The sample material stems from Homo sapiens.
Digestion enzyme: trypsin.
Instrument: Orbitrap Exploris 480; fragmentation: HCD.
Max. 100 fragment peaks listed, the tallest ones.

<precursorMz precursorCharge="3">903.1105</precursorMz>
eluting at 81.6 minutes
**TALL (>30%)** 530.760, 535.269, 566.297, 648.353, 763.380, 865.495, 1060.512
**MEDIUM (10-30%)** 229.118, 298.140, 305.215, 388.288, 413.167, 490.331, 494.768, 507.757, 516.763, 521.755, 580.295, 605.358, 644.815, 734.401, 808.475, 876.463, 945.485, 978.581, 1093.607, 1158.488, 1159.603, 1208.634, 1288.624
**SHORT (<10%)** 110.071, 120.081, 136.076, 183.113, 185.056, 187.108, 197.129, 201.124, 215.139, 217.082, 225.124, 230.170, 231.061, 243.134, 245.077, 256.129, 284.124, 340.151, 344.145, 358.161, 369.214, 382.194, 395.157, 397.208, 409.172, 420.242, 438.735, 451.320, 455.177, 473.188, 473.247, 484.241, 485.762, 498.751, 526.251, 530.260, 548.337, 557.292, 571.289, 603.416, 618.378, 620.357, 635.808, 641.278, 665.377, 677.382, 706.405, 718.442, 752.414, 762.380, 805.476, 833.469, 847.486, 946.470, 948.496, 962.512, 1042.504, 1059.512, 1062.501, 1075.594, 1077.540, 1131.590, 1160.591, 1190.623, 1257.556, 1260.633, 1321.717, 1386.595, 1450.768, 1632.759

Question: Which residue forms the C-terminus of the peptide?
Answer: The residue is leucine or isoleucine (L/I).

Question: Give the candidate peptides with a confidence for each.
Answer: (tmtpro)-DDIDLS(ph)DVELDDLGK(tmtpro)DEL - secure, 99%

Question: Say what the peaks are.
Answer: 808.475 (y4), 865.495 (y5), 978.581 (y6), 1093.607 (y7), 1208.634 (y8), 1321.717 (y9), 1450.768 (y10), 420.242 (b1), 535.269 (b2), 648.353 (b3), 763.380 (b4), 876.463 (b5), 1158.488 (b7), 1257.556 (b8), 1386.595 (b9), 243.134 (y2-H2O), 358.161 (y3-H2O), 847.486 (y5-H2O), 1075.594 (y7-H2O), 1190.623 (y8-H2O), 945.485 (b6-H3PO4), 1060.512 (b7-H3PO4), 620.357 (a3), 201.124 (int. DI-CO), 217.082 (int. DE-CO), 229.118 (int. DI), 231.061 (int. DD), 245.077 (int. DE), 344.145 (int. DID), 473.188 (int. ELDD), 490.331 (int. GK(tmtpro)), 548.337 (int. K(tmtpro)D), 603.416 (int. LGK(tmtpro)), 605.358 (int. GK(tmtpro)D), 677.382 (int. K(tmtpro)DE), 718.442 (int. DLGK(tmtpro)), 734.401 (int. GK(tmtpro)DE), 305.215 (tag ion)

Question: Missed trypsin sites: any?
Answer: Missed sites: 1, after K15.